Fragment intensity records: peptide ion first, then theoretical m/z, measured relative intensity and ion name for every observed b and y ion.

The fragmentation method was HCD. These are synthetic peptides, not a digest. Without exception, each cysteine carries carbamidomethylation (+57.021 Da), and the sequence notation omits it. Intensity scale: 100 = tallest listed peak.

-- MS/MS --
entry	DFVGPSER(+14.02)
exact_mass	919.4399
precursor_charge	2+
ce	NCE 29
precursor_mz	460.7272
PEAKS
189.135: 11 [y1],
251.635: 12 [y4(2+)],
263.103: 45 [b2],
280.145: 3 [y5(2+)],
329.680: 3 [y6(2+)],
362.171: 4 [b3],
405.209: 2 [y3],
419.193: 1 [b4],
502.262: 26 [y4],
559.283: 100 [y5],
658.352: 45 [y6]

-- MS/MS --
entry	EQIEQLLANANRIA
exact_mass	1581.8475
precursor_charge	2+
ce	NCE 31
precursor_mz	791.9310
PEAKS
258.108: 72 [b2],
359.240: 5 [y3],
371.193: 39 [b3],
473.283: 11 [y4],
500.235: 8 [b4],
544.320: 15 [y5],
628.294: 7 [b5],
658.363: 43 [y6],
729.400: 96 [y7],
741.378: 11 [b6],
842.484: 100 [y8],
854.462: 4 [b7],
925.499: 2 [b8],
955.568: 54 [y9],
1083.627: 42 [y10],
1212.670: 45 [y11],
1325.754: 20 [y12]

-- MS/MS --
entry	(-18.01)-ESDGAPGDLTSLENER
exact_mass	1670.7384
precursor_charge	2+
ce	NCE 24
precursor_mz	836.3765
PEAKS
175.119: 2 [y1],
199.071: 1 [b2],
314.098: 1 [b3],
371.120: 29 [b4],
418.204: 4 [y3],
442.157: 13 [b5],
547.247: 7 [y4],
615.802: 100 [y11(2+)],
651.320: 3 [y12(2+)],
660.331: 5 [y5],
711.258: 2 [b8],
747.363: 10 [y6],
824.342: 2 [b9],
848.411: 12 [y7],
925.390: 1 [b10],
961.495: 6 [y8],
1076.522: 2 [y9],
1133.543: 3 [y10],
1230.596: 36 [y11]

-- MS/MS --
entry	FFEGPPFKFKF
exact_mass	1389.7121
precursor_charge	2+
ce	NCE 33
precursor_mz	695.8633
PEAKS
166.086: 34 [y1],
294.181: 33 [y2],
295.144: 100 [b2],
424.187: 16 [b3],
441.250: 10 [y3],
455.763: 21 [y7(2+)],
481.208: 7 [b4],
484.274: 11 [y8(2+)],
548.795: 24 [y9(2+)],
569.345: 15 [y4],
622.329: 20 [y10(2+)],
716.413: 12 [y5],
813.466: 37 [y6],
910.519: 90 [y7],
967.540: 96 [y8],
1096.583: 56 [y9],
1097.546: 35 [b9]

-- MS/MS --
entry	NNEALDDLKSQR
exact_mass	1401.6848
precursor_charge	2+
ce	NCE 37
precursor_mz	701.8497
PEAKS
175.119: 27 [y1],
229.093: 75 [b2],
303.178: 11 [y2],
358.136: 60 [b3],
373.711: 4 [y6(2+)],
390.210: 51 [y3],
429.173: 12 [b4],
431.225: 9 [y7(2+)],
487.767: 8 [y8(2+)],
518.305: 34 [y4],
523.285: 9 [y9(2+)],
542.257: 1 [b5],
587.807: 3 [y10(2+)],
631.389: 90 [y5],
644.828: 4 [y11(2+)],
746.416: 69 [y6],
861.442: 100 [y7],
974.527: 88 [y8],
1045.564: 84 [y9],
1174.606: 33 [y10],
1288.649: 4 [y11]

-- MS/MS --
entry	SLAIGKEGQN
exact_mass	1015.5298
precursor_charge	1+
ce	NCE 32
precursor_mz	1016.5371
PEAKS
201.123: 34 [b2],
261.119: 4 [y2],
272.160: 100 [b3],
385.245: 15 [b4],
442.266: 10 [b5],
447.183: 6 [y4],
570.361: 5 [b6],
575.278: 22 [y5],
632.300: 56 [y6],
699.404: 45 [b7],
745.384: 18 [y7],
756.425: 11 [b8],
816.421: 13 [y8],
884.484: 10 [b9]

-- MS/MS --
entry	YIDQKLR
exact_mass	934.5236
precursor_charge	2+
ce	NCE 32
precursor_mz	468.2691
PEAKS
175.119: 8 [y1],
272.682: 2 [y4(2+)],
277.155: 8 [b2],
288.203: 5 [y2],
330.195: 9 [y5(2+)],
386.737: 13 [y6(2+)],
392.182: 3 [b3],
416.298: 7 [y3],
544.357: 25 [y4],
659.383: 100 [y5],
772.468: 17 [y6]

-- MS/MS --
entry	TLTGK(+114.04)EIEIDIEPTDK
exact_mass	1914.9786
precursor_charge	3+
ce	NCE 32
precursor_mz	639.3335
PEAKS
147.113: 6 [y1],
215.139: 39 [b2],
262.140: 12 [y2],
316.187: 4 [b3],
363.187: 8 [y3],
460.240: 100 [y4],
530.264: 16 [y9(2+)],
589.283: 23 [y5],
615.346: 6 [b5],
702.367: 26 [y6],
744.389: 10 [b6],
772.396: 18 [y12(2+)],
817.394: 54 [y7],
851.431: 6 [y14(2+)],
857.473: 6 [b7],
930.478: 30 [y8],
986.515: 9 [b8],
1059.520: 24 [y9],
1172.604: 13 [y10],
1301.647: 11 [y11]

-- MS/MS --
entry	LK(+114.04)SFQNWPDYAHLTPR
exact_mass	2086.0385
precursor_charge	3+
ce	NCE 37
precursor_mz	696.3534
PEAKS
175.119: 21 [y1],
272.172: 15 [y2],
312.185: 6 [y5(2+)],
356.229: 8 [b2],
373.219: 15 [y3],
429.235: 4 [y7(2+)],
443.261: 7 [b3],
486.303: 25 [y4],
486.749: 3 [y8(2+)],
535.275: 14 [y9(2+)],
590.330: 3 [b4],
623.362: 28 [y5],
694.399: 17 [y6],
697.330: 7 [b10(2+)],
718.388: 4 [b5],
832.431: 5 [b6],
857.463: 41 [y7],
972.490: 19 [y8],
1069.542: 100 [y9],
1255.622: 8 [y10],
1369.665: 5 [y11]

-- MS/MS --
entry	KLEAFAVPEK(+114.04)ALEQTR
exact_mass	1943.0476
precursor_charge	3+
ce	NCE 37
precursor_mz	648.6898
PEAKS
175.119: 13 [y1],
242.186: 4 [b2],
276.167: 8 [y2],
371.229: 6 [b3],
404.225: 24 [y3],
442.266: 9 [b4],
480.267: 6 [y7(2+)],
533.268: 40 [y4],
544.788: 1 [y8(2+)],
589.334: 18 [b5],
593.315: 51 [y9(2+)],
646.352: 62 [y5],
660.372: 40 [b6],
717.389: 100 [y6],
759.440: 37 [b7],
959.527: 33 [y7],
985.535: 4 [b9],
1088.569: 22 [y8],
1185.622: 51 [y9],
1284.691: 2 [y10],
1355.728: 2 [y11]

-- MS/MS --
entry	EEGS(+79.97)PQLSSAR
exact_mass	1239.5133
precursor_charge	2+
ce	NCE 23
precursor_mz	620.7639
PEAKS
175.119: 91 [y1],
246.156: 9 [y2],
259.092: 21 [b2],
333.188: 33 [y3],
379.711: 23 [y7(2+)],
420.220: 100 [y4],
491.721: 12 [y9(2+)],
533.304: 48 [y5],
661.363: 12 [y6],
758.416: 82 [y7],
925.414: 9 [y8],
982.435: 42 [y9],
1111.478: 13 [y10]

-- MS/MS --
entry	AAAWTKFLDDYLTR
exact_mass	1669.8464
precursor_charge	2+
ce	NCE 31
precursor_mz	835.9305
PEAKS
143.081: 17 [b2],
175.119: 58 [y1],
214.119: 17 [b3],
400.198: 25 [b4],
501.246: 17 [b5],
552.314: 42 [y4],
585.811: 25 [y9(2+)],
636.335: 17 [y10(2+)],
667.341: 33 [y5],
729.375: 33 [y11(2+)],
764.893: 25 [y12(2+)],
776.409: 17 [b7],
782.368: 25 [y6],
800.412: 17 [y13(2+)],
895.452: 58 [y7],
1004.520: 17 [b9],
1042.520: 100 [y8],
1170.615: 58 [y9],
1271.663: 75 [y10]

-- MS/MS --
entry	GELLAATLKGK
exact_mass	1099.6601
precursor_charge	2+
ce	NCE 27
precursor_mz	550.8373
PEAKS
187.071: 27 [b2],
204.134: 10 [y2],
300.155: 71 [b3],
332.229: 9 [y3],
344.721: 3 [y7(2+)],
401.263: 10 [y8(2+)],
413.239: 12 [b4],
445.313: 7 [y4],
457.805: 36 [y9(2+)],
484.277: 8 [b5],
522.327: 3 [y10(2+)],
546.361: 18 [y5],
555.314: 3 [b6],
617.398: 47 [y6],
656.361: 2 [b7],
688.435: 100 [y7],
769.445: 2 [b8],
801.519: 48 [y8],
914.603: 14 [y9]

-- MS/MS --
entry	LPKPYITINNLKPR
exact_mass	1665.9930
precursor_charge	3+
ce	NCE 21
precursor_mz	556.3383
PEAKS
175.119: 2 [y1],
211.144: 9 [b2],
257.179: 2 [y4(2+)],
272.172: 6 [y2],
339.239: 18 [b3],
371.222: 5 [y6(2+)],
400.267: 6 [y3],
407.247: 2 [b7(2+)],
427.764: 3 [y7(2+)],
463.789: 2 [b8(2+)],
478.288: 2 [y8(2+)],
513.351: 3 [y4],
534.830: 2 [y9(2+)],
577.832: 4 [b10(2+)],
616.362: 2 [y10(2+)],
627.394: 3 [y5],
634.374: 4 [b11(2+)],
664.888: 100 [y11(2+)],
698.422: 3 [b12(2+)],
712.439: 2 [b6],
728.935: 24 [y12(2+)],
741.437: 6 [y6],
777.462: 12 [y13(2+)],
813.487: 3 [b7],
926.571: 3 [b8]